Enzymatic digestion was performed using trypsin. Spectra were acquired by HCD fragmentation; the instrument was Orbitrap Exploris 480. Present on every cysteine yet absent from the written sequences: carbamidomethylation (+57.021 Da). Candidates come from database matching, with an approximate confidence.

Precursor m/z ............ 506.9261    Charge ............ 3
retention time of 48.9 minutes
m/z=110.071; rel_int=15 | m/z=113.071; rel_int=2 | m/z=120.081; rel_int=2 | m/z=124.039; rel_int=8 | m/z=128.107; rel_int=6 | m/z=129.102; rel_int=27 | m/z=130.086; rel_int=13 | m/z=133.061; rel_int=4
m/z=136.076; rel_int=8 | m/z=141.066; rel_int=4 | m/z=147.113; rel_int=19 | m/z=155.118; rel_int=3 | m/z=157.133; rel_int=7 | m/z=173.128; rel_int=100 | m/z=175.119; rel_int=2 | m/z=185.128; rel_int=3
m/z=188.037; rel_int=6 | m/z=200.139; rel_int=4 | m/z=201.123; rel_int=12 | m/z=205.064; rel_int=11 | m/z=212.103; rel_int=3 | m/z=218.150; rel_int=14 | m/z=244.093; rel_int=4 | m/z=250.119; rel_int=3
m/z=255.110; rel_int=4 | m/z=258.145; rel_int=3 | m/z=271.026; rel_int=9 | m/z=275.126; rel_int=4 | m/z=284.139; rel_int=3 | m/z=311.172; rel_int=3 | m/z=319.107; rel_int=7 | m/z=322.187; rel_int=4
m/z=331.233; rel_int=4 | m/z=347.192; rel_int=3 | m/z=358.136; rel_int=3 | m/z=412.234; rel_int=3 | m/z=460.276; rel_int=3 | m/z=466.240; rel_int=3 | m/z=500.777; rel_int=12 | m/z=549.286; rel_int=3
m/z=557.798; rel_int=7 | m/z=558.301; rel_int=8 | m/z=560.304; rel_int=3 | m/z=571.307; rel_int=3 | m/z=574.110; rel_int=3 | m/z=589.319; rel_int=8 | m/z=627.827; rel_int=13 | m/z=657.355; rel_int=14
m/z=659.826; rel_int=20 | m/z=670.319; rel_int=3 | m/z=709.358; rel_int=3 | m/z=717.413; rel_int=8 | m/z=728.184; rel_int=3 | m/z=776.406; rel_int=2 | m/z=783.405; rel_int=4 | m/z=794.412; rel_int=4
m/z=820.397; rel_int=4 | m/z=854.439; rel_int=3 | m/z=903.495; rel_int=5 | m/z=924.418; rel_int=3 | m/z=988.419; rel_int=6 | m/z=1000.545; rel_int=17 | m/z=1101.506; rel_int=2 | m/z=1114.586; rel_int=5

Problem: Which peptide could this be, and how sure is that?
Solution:
* TVGM[+15.9949]NPWKEEIAK (0.99)

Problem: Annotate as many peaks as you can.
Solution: 147.113 y1 | 218.150 y2 | 331.233 y3 | 460.276 y4 | 589.319 y5 | 717.413 y6 | 903.495 y7 | 1000.545 y8 | 500.777 y8^2 | 1114.586 y9 | 557.798 y9^2 | 659.826 y11^2 | 709.358 y12^2 | 201.123 b2 | 258.145 b3 | 129.102 y1-H2O | 130.086 y1-NH3 | 200.139 y2-H2O | 571.307 y5-H2O | 549.286 y9-NH3^2 | 627.827 y11-CH4SO^2 | 173.128 a2 | 157.133 int IA-CO | 185.128 int IA | 205.064 int GM[+15.9949] | 212.103 int NP | 284.139 int PW | 319.107 int GM[+15.9949]N | 412.234 int PWK | 670.319 int PWKEE | 783.405 int PWKEEI | 558.301 y9^2 iso1

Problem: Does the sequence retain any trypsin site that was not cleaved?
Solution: missed=1; after K8.